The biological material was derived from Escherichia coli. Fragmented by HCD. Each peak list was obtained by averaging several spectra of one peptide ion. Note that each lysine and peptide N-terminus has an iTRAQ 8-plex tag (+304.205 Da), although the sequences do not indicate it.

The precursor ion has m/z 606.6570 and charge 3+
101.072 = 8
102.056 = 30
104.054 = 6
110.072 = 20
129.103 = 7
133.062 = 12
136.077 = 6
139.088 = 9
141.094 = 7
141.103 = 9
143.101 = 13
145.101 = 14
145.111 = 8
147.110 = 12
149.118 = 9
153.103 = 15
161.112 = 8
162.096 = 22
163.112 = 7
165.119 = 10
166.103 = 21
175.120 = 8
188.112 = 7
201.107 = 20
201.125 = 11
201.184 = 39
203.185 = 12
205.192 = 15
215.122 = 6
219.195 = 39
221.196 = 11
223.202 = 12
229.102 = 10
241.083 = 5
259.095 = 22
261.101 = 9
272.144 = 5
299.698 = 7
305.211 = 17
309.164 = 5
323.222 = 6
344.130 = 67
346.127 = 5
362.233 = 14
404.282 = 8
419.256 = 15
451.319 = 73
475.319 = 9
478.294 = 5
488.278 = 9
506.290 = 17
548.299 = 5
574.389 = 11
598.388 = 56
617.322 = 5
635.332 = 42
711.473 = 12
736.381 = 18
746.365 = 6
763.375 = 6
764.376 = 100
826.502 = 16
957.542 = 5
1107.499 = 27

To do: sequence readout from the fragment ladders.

The precursor sits at m/z 606.6570 with charge 3+, so the neutral mass is 1816.949 Da.

y ions in order from the C-terminus, measured from water plus a proton (19.018):
y1 451.319: +432.301 = K(+304.21)
y2 598.388: +147.069 = F
y3 711.473: +113.085 = L/I
y4 826.502: +115.029 = D
y5 957.542: +131.040 = M
From: last y ion; to: whole peptide (MH+); difference: 860.41 = a gap of unknown composition

b series, reading in from the N-terminus, initial value a proton (1.007):
b1 362.233: +361.226 = G with the terminal +304.21
b2 419.256: +57.023 = G
b3 506.290: +87.034 = S
b4 635.332: +129.042 = E
b5 764.376: +129.044 = E
b(n) 1107.499: +343.123 = a gap of unknown composition
Last b ion to whole peptide (MH+, less water): 692.45 = a gap of unknown composition

b 764.376 plus y 957.542 differs from the neutral mass plus two protons by 97.05 = P

The peptide that matches is GGSEEPMDLFK, with a calculated mass of 1816.949 Da. These steps cannot tell L from I.

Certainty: very strong
Peaks accounted for: 451.319 -> y(1) +K; 598.388 -> y(2) +F; 299.698 -> y(2)++; 711.473 -> y(3) +L; 826.502 -> y(4) +D; 957.542 -> y(5) +M; 362.233 -> b(1) +G; 419.256 -> b(2) +G; 506.290 -> b(3) +S; 635.332 -> b(4) +E; 764.376 -> b(5) +E; 1107.499 -> b(8) +PMD; 488.278 -> b(3)-H2O; 617.322 -> b(4)-H2O; 746.365 -> b(5)-H2O; 478.294 -> a(3); 736.381 -> a(5); 344.130 -> internal-PMD; 346.127 -> internal-SEE; 102.056 -> immonium E; 104.054 -> immonium M; 305.211 -> cleaved tag